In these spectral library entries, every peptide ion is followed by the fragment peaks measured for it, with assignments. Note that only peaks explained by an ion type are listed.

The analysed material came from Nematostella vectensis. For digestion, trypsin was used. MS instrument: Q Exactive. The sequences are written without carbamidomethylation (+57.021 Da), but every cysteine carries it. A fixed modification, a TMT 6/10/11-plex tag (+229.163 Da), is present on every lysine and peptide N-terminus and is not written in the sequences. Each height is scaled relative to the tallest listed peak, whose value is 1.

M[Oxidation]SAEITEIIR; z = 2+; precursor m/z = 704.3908
175.119|1.00(y1) 230.170|0.60(intact tag) 943.490|0.54(b7-CH4SO) 1031.569|0.42(y9) 944.538|0.37(y8) 600.317|0.28(b4-CH4SO) 401.286|0.27(y3) 1056.573|0.21(b8-CH4SO) 744.459|0.21(y6) 271.176|0.19(y2-NH3)
713.401|0.18(b5-CH4SO) 102.055|0.14(imm E) 1007.489|0.14(b7) 814.448|0.13(b6-CH4SO) 158.092|0.11(y1-NH3) 288.202|0.10(y2) 664.315|0.10(b4) 631.375|0.09(y5)
Assignment confidence: secure

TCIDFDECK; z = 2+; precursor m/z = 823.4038
230.169|1.00(intact tag) 719.356|0.29(b4) 376.274|0.25(y1) 665.345|0.21(y3) 981.453|0.20(b6) 927.441|0.17(y5) 331.217|0.14(b1) 536.305|0.14(y2) 491.245|0.12(b2) 1042.468|0.11(y6)
303.221|0.08(a1) 120.080|0.07(imm F) 780.368|0.05(y4) 133.042|0.05(imm C(cam))
Assignment confidence: secure

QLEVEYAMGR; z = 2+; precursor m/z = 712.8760
230.169|1.00(intact tag) 175.118|0.62(y1) 828.463|0.62(b5) 358.227|0.59(b1) 136.075|0.52(imm Y) 600.352|0.46(b3) 1067.515|0.43(y9) 597.279|0.35(y5) 1062.564|0.34(b7) 330.233|0.27(a1)
991.524|0.26(b6) 825.388|0.26(y7) 699.421|0.24(b4) 215.113|0.22(y2-NH3) 954.430|0.20(y8) 158.092|0.20(y1-NH3) 112.087|0.17(imm R-NH3) 104.053|0.15(imm M) 471.311|0.15(b2)
Assignment confidence: secure

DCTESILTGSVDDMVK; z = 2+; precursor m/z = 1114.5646
376.275|1.00(y1) 822.348|0.83(b5) 230.170|0.82(intact tag) 606.383|0.80(y3) 935.431|0.58(b6) 1048.515|0.54(b7) 721.410|0.53(y4) 735.316|0.47(b4) 345.196|0.44(b1) 1079.558|0.41(y8)
1180.606|0.41(y9) 1293.701|0.39(y10) 475.343|0.29(y2) 907.437|0.27(a6) 917.421|0.24(b6-H2O) 836.437|0.23(y5) 1149.564|0.22(b8) 1507.710|0.21(b12) 505.227|0.19(b2) 707.322|0.19(a4)
606.275|0.18(b3) 804.338|0.17(b5-H2O) 1493.807|0.17(y12) 477.232|0.15(a2) 578.279|0.14(a3) 794.354|0.14(a5) 1022.540|0.11(y7) 1406.770|0.11(y11) 1852.850|0.10(b15) 1131.556|0.09(b8-H2O)
1753.774|0.09(b14) 1206.582|0.08(b9)
Assignment confidence: secure

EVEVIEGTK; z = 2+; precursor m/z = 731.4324
230.169|1.00(intact tag) 458.280|0.30(b2) 376.275|0.22(y1) 359.212|0.15(b1) 722.426|0.09(precursor-H2O++) 587.321|0.09(b3) 1004.578|0.08(y7) 534.343|0.07(y3) 102.055|0.06(imm E)
Assignment confidence: secure